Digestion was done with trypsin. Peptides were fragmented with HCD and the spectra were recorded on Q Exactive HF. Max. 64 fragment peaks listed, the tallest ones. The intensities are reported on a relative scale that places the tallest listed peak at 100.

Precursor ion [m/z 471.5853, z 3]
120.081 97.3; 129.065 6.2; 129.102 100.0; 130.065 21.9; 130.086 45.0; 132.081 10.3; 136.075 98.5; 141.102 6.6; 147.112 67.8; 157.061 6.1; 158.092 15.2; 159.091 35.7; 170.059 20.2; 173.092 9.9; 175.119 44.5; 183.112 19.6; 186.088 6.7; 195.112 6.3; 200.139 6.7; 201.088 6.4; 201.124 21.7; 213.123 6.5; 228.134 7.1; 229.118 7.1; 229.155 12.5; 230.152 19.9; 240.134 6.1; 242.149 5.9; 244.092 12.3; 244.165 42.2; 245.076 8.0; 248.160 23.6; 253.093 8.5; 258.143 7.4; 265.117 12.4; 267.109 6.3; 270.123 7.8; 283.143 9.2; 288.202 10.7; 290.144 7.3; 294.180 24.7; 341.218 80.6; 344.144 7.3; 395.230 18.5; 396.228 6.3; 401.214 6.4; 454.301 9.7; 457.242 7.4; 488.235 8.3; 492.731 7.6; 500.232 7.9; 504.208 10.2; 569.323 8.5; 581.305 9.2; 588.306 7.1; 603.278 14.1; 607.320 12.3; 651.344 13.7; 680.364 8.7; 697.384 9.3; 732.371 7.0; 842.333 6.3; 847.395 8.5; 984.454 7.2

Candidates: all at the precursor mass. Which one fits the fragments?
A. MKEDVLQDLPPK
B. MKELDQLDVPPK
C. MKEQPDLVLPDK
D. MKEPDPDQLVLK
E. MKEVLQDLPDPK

Selected: A, MKEDVLQDLPPK.

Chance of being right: 99%
Ion assignments: y1-H2O (129.102), y1-NH3 (130.086), y1 (147.112), b3-H2O++ (186.088), b4-NH3++ (244.092), y2 (244.165), y3 (341.218), internal EDV (344.144), y4 (454.301), b4 (504.208), y5 (569.323), b5 (603.278), y6-NH3 (680.364), y6 (697.384)